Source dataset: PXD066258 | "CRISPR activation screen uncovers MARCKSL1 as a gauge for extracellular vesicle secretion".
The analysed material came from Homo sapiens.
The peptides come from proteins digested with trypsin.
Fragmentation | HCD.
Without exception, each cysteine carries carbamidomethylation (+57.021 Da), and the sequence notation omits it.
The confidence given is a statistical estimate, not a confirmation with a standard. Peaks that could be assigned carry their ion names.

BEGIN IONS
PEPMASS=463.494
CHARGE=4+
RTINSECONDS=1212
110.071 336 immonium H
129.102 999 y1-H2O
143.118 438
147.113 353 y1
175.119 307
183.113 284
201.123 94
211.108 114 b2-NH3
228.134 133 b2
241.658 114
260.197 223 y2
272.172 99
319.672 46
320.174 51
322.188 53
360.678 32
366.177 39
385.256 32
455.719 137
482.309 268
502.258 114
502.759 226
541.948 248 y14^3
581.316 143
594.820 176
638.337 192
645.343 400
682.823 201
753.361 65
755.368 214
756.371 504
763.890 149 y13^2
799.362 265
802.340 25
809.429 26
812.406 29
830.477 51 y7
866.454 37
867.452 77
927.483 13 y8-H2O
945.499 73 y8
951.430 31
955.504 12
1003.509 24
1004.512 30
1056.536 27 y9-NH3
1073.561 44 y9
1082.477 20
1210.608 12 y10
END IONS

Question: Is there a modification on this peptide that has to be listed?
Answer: None.

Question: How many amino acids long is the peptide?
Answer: The peptide is 16 residues long.

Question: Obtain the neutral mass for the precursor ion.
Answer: 1849.947 Da = 4 × (m/z − 1.00728).

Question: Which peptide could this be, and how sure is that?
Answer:
* LNPGKMHQDEGLRDLK [confident, 99%]

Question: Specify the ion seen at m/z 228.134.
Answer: m/z 228.134: b2, the first 2 residues (LN), charge 1+.

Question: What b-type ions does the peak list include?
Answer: b2.

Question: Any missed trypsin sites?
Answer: 2, after K5 and R13.

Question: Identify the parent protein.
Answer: Angiomotin (AMOT, Q4VCS5), residues 152 to 167.